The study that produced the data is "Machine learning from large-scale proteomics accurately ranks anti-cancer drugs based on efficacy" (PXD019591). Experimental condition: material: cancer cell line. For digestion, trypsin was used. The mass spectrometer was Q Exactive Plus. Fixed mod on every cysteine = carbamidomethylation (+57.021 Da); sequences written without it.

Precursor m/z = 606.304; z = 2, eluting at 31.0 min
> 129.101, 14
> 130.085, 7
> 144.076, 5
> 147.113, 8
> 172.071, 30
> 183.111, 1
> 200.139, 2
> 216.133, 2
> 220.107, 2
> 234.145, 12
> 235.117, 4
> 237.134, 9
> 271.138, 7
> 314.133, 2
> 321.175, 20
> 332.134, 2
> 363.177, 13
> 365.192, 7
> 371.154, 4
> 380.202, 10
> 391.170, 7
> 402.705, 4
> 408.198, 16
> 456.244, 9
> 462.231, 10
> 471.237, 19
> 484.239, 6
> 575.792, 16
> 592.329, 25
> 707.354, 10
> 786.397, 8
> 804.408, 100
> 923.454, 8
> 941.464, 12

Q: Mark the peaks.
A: 147.11: y1 +K; 234.15: y2 +S; 321.18: y3 +S; 592.33: y6 +TGI; 707.35: y7 +D; 804.41: y8 +P; 402.71: y8^2+; 941.46: y9 +H; 471.24: y9^2+; 172.07: b1 +(+43.01)-Q; 271.14: b2 +V; 408.20: b3 +H; 129.10: y1-H2O; 130.09: y1-NH3; 216.13: y2-H2O; 786.40: y8-H2O; 923.45: y9-H2O; 462.23: y9-H2O^2+; 391.17: b3-NH3; 144.08: a1; 380.20: a3; 235.12: int HP; 237.13: int VH; 314.13: int PDT; 371.15: int PDTG; 484.24: int PDTGI

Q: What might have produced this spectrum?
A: (+43.01)-QVHPDTGISSK (confidence 0.90)

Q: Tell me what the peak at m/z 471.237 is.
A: At m/z 471.237 the ion is y9^2+, which denotes the last 9 residues (HPDTGISSK), charge 2+.

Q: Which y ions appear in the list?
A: y1, y2, y3, y6, y7, y8 and y9.

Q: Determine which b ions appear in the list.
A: b1, b2 and b3.

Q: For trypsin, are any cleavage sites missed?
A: Zero missed sites.